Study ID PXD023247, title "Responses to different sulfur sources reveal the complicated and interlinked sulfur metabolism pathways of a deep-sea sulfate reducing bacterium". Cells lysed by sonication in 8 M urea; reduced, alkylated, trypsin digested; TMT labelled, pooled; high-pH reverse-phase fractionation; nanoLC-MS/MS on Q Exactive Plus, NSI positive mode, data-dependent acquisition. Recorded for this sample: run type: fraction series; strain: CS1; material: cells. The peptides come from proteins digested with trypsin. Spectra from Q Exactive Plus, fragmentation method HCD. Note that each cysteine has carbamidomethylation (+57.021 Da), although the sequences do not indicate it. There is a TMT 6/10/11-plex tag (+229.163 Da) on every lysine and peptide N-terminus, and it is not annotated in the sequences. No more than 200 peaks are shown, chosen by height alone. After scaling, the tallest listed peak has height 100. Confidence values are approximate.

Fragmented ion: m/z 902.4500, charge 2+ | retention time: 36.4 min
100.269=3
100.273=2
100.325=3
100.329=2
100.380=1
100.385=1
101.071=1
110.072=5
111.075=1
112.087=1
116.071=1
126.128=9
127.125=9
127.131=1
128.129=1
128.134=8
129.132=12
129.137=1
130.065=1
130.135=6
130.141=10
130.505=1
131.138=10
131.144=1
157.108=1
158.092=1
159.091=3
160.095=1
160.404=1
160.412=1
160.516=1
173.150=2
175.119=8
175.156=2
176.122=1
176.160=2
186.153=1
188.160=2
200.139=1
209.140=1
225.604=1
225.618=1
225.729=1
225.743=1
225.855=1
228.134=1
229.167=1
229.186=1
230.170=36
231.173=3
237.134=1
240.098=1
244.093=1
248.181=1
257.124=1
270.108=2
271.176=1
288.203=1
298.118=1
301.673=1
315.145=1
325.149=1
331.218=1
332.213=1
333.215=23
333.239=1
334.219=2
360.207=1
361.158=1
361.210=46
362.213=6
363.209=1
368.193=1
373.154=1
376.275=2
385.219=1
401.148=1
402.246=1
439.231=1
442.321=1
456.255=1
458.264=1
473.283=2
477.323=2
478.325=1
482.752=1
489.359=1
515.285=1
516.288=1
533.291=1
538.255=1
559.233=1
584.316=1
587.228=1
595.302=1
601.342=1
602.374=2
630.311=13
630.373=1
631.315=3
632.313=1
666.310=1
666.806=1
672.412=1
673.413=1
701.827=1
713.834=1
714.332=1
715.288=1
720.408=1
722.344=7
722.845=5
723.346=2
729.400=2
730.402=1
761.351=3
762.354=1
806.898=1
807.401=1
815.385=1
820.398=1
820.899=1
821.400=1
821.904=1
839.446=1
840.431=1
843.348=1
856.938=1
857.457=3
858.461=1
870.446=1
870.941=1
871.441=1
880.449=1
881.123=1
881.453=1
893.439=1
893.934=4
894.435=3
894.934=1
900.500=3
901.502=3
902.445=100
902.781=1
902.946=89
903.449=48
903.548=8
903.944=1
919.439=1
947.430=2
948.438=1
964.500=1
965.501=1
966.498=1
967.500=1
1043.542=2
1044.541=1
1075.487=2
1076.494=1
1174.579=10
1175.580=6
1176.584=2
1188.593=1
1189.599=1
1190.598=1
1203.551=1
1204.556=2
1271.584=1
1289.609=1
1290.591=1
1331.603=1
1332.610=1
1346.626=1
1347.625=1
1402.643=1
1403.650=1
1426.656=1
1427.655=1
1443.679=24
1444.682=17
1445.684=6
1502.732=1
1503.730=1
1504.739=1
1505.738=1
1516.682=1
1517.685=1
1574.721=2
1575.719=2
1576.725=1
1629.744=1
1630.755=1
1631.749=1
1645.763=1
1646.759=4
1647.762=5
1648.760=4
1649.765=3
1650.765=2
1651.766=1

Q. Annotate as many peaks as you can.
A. 101.071 -> imm Q, 112.087 -> imm R-NH3, 126.128 -> reporter, 127.125 -> reporter, 127.131 -> reporter, 128.129 -> reporter, 128.134 -> reporter, 129.132 -> reporter, 129.137 -> reporter, 130.135 -> reporter, 130.141 -> reporter, 131.138 -> reporter, 131.144 -> reporter, 157.108 -> y1-H2O, 158.092 -> y1-NH3, 159.091 -> imm W, 160.095 -> imm W+i, 175.119 -> y1, 176.122 -> y1+i, 200.139 -> internal NL-CO, 228.134 -> internal NL, 230.170 -> intact tag, 231.173 -> intact tag+i, 257.124 -> internal QQ, 270.108 -> internal PGD, 271.176 -> y2-NH3, 288.203 -> y2, 315.145 -> internal WQ, 333.215 -> a1, 334.219 -> a1+i, 361.210 -> b1, 362.213 -> b1+i, 385.219 -> y3-NH3, 401.148 -> internal PGDM, 402.246 -> y3, 456.255 -> y4-NH3, 458.264 -> b2, 473.283 -> y4, 515.285 -> b3, 516.288 -> b3+i, 584.316 -> y5-NH3, 587.228 -> internal PGDMW, 601.342 -> y5, 630.311 -> b4, 631.315 -> b4+i, 632.313 -> b4+2i, 713.834 -> y12-NH3^2, 714.332 -> y12-NH3^2+i, 715.288 -> internal PGDMWQ, 722.344 -> y12^2, 722.845 -> y12^2+i, 723.346 -> y12^2+2i, 729.400 -> y6, 730.402 -> y6+i, 761.351 -> b5, 762.354 -> b5+i, 840.431 -> y7-NH3, 857.457 -> y7, 858.461 -> y7+i, 893.439 -> parent-H2O^2, 893.934 -> parent-NH3^2, 894.435 -> parent-NH3^2+i, 894.934 -> parent-NH3^2+2i, 902.445 -> parent^2, 902.946 -> parent^2+i, 903.449 -> parent^2+2i, 903.944 -> parent^2+3i, 919.439 -> a6, 947.430 -> b6, 948.438 -> b6+i, 1043.542 -> y8, 1044.541 -> y8+i, 1075.487 -> b7, 1076.494 -> b7+i, 1174.579 -> y9, 1175.580 -> y9+i, 1176.584 -> y9+2i, 1203.551 -> b8, 1271.584 -> y10-H2O, 1289.609 -> y10, 1331.603 -> b9, 1332.610 -> b9+i, 1346.626 -> y11, 1347.625 -> y11+i, 1402.643 -> b10, 1403.650 -> b10+i, 1426.656 -> y12-NH3, 1427.655 -> y12-NH3+i, 1443.679 -> y12, 1444.682 -> y12+i, 1445.684 -> y12+2i, 1516.682 -> b11, 1517.685 -> b11+i

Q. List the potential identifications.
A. MPGDMWQQQANLR
Reliability: 0.99